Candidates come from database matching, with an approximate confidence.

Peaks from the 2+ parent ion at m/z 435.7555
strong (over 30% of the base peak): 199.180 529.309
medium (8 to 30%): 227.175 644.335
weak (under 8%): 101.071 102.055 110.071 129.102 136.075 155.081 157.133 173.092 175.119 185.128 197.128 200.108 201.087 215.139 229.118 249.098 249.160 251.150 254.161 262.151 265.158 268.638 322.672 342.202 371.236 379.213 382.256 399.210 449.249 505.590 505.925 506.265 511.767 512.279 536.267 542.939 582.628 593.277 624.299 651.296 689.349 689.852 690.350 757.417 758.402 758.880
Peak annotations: 102.055 imm E, 199.180 a2+, 227.175 b2+, 229.118 internal ID, 254.161 internal PR, 265.158 y4++, 322.672 y5++, 342.202 b3+, 379.213 y6++, 382.256 internal PRK, 512.279 y4-NH3+, 529.309 y4+, 644.335 y5+, 757.417 y6+
Top hit: IIDPRKE [80%]

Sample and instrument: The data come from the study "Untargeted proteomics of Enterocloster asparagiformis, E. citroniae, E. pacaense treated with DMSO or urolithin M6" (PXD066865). Sample conditions: material: cell lysate; treatment: vehicle (DMSO); time: 4 h. Protease: trypsin. These spectra were measured on Orbitrap Fusion.